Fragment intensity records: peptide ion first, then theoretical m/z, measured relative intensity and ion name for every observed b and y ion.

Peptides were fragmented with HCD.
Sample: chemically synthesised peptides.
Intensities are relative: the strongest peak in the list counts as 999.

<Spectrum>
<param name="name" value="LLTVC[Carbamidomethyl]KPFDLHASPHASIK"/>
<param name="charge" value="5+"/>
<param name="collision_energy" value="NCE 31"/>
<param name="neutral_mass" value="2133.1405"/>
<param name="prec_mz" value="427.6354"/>
<mass>710.373 474.257 810.447 147.113 418.266 652.378 316.507 739.410 227.175 354.201 326.692 347.229 530.799 569.959 260.197 473.917 555.325 947.506 588.312 661.846 774.420 854.435 405.727 278.166 370.208 516.616 602.982 636.665 812.470 1060.590 328.223 662.858 1175.617 1419.738 218.131 441.567 663.352 209.637 442.241 587.322 1322.685</mass>
<int>999 769 569 509 500 470 400 390 370 340 320 310 310 250 220 200 200 170 150 140 140 110 100 80 80 80 80 60 50 50 40 40 40 40 20 20 20 10 10 10 10</int>
<ion>"y13(2+)" "y9(2+)" "y8" "y1" "y4" "y6" "y9(3+)" "y7" "b2" "y10(3+)" "y6(2+)" "y3" "y10(2+)" "y15(3+)" "y2" "y13(3+)" "y5" "y9" "y11(2+)" "y12(2+)" "y14(2+)" "y15(2+)" "y8(2+)" "y5(2+)" "y7(2+)" "y14(3+)" "y16(3+)" "y17(3+)" "b7" "y10" "b3" "b11(2+)" "y11" "y13" "y6(3+)" "y12(3+)" "b18(3+)" "y4(2+)" "b11(3+)" "b5" "y12"</ion>
</Spectrum>

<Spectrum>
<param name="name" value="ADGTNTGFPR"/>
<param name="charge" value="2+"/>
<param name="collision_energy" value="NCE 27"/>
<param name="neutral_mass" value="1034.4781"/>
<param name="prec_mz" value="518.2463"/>
<mass>691.352 476.262 272.172 577.309 849.421 187.071 419.240 792.400 244.093 345.140 964.448 425.214 482.728 175.119 560.231 346.180 396.704 459.183 764.321</mass>
<int>999 909 739 699 629 380 180 180 150 150 100 80 70 60 60 40 40 40 40</int>
<ion>"y6" "y4" "y2" "y5" "y8" "b2" "y3" "y7" "b3" "b4" "y9" "y8(2+)" "y9(2+)" "y1" "b6" "y6(2+)" "y7(2+)" "b5" "b8"</ion>
</Spectrum>

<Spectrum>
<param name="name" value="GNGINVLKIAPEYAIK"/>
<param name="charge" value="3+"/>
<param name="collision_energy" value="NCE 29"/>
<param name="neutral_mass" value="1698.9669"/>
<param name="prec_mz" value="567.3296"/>
<mass>720.393 764.958 679.906 791.430 904.514 360.700 172.072 736.448 229.093 573.350 147.113 516.808 1032.609 494.297 622.884 623.340 260.197 1145.693 396.219 555.289 796.468 331.234 668.373 685.377 909.552 398.737 720.896</mass>
<int>999 709 669 290 270 250 170 150 120 120 110 110 100 90 80 80 60 60 40 40 40 30 30 30 30 10 10</int>
<ion>"y6" "y14(2+)" "y12(2+)" "y7" "y8" "y6(2+)" "b2" "y13(2+)" "b3" "y10(2+)" "y1" "y9(2+)" "y9" "y4" "y11(2+)" "y5" "y2" "y10" "y7(2+)" "b6" "b8" "y3" "b7" "b13(2+)" "b9" "b8(2+)" "b14(2+)"</ion>
</Spectrum>